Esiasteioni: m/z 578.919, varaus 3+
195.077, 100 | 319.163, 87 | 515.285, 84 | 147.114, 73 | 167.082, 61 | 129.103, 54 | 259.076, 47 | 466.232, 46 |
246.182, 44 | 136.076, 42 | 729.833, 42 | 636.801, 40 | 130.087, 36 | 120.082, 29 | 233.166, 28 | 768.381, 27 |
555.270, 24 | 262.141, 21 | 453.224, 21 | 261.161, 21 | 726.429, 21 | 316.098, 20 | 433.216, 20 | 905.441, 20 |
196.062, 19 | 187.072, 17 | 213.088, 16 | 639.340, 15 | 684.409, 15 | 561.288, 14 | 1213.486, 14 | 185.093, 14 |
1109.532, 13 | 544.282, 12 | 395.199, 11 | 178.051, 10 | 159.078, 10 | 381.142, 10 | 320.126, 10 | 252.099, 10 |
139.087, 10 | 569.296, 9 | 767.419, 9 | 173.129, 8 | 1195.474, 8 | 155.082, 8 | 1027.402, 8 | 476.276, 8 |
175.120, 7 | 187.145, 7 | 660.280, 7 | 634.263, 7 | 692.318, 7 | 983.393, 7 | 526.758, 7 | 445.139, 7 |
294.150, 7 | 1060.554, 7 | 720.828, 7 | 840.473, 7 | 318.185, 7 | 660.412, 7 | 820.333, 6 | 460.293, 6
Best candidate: EM[Oxidation]GEYGFHEYTEVK (0.99)
Modifications: oxidation on M2 | Calculated monoisotopic mass: 1733.7243 Da | Share of listed intensity explained: 43% | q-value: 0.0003 | Protein match: Aldehyde dehydrogenase 1A1 (ALDH1A1, P15437) | Species: Equus caballus | Order taken from the database: E1-M2, G3-E4, T11-E12
Labelled peaks: y1+ at 147.114 | y1-H2O+ at 129.103 | b2-H2O+ at 259.076 | y2+ at 246.182 | Y immonium at 136.076 | y12++ at 729.833 | y10++ at 636.801 | y1-NH3+ at 130.087 | F immonium at 120.082 | y6+ at 768.381 | y9++ at 555.270 | y7++ at 453.224 | b3-H2O+ at 316.098 | y7+ at 905.441 | b2-CH4SO+ at 213.088 | y5+ at 639.340 | y9+ at 1109.532 | b10-CH4SO+ at 1195.474 | y4+ at 476.276 | y11-H2O++ at 692.318 | y8++ at 526.758 | b4-H2O+ at 445.139 | y12-H2O++ at 720.828

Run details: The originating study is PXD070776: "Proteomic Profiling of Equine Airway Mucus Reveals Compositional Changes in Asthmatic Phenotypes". Sample source (organism): Equus caballus. The sample: material: airway mucus from bronchoalveolar lavage fluid; extract: Alcian Blue precipitated mucus pellet, FASP tryptic digest. The proteins had been digested by trypsin. Instrument: Q Exactive HF; fragmentation: HCD.